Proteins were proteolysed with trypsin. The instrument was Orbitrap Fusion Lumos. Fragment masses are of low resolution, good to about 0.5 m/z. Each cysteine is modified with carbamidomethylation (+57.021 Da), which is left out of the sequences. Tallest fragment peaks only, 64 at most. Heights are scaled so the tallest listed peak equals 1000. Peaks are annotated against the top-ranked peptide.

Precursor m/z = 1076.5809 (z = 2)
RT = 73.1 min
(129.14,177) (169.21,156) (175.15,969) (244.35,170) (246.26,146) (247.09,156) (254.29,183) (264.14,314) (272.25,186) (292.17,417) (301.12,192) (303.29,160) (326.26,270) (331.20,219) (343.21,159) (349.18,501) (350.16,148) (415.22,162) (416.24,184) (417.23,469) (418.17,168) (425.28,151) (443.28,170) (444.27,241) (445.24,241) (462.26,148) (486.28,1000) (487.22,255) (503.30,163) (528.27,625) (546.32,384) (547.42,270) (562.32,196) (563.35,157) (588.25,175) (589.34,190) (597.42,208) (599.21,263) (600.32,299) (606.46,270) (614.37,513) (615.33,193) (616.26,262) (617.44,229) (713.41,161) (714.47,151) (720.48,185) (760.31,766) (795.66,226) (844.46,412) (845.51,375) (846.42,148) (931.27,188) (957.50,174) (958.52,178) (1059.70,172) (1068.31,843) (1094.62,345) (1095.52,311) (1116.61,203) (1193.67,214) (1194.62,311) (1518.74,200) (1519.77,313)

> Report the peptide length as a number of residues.
The peptide is 19 residues long.

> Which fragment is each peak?
m/z 486.28: y4
m/z 175.15: y1
m/z 760.31: y13^2+
m/z 614.37: y5
m/z 349.18: b3
m/z 292.17: b2
m/z 844.46: y7 or b8
m/z 546.32: b5-NH3
m/z 1094.62: y9
m/z 264.14: a2
m/z 616.26: b6-H2O
m/z 487.22: y4 isotope
m/z 445.24: b4-NH3
m/z 444.27: b4-H2O
m/z 795.66: y14^2+
m/z 331.20: b3-H2O
m/z 1193.67: y10
m/z 597.42: y10^2+ or y5-NH3
m/z 1518.74: y13
m/z 615.33: y5 isotope
m/z 931.27: y17^2+
m/z 720.48: b13^2+
m/z 957.50: y8
m/z 713.41: y6 or b7-H2O
m/z 350.16: b3 isotope
m/z 462.26: b4

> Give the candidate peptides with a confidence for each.
QYGITAPIDVHLMVKPVDR (prob. 99%)